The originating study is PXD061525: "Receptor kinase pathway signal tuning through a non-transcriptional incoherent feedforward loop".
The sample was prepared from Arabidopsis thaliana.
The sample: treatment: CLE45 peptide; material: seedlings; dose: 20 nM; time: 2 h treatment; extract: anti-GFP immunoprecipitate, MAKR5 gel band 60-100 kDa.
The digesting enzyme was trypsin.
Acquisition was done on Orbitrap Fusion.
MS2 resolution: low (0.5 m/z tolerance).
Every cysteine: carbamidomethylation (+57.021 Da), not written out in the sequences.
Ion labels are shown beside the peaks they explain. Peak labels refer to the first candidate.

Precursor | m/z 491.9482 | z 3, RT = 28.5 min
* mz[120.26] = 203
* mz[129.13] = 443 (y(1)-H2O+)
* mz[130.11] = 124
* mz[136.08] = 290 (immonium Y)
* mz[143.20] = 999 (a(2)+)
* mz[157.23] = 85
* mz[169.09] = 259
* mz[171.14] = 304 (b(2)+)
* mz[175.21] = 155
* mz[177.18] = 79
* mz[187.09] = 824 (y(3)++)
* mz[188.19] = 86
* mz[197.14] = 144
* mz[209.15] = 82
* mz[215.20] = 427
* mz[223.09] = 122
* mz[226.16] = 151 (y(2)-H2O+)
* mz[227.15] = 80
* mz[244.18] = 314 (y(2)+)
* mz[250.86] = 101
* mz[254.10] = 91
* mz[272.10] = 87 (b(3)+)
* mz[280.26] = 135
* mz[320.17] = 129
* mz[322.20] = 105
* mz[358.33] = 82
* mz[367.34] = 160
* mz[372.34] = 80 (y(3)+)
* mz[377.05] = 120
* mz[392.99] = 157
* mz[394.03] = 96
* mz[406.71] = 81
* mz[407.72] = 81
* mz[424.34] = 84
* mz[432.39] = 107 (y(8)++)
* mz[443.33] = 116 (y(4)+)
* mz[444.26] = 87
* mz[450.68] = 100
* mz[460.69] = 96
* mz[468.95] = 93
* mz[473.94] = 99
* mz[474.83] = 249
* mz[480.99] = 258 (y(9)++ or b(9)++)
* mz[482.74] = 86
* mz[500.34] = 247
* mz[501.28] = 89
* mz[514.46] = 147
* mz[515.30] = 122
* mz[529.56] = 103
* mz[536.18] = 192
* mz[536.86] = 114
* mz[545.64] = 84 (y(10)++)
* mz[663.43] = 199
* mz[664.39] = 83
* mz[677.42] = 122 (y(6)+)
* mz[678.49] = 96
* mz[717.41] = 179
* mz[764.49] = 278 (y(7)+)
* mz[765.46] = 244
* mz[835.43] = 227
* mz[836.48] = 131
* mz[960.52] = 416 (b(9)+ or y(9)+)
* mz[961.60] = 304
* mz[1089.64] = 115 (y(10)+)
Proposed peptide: AVTIEPVSYAAKPK - 99%
Mods: none | Precursor error: -0.8 ppm | Bonds covered: 9 of 13 | Observed mass: 1472.823 Da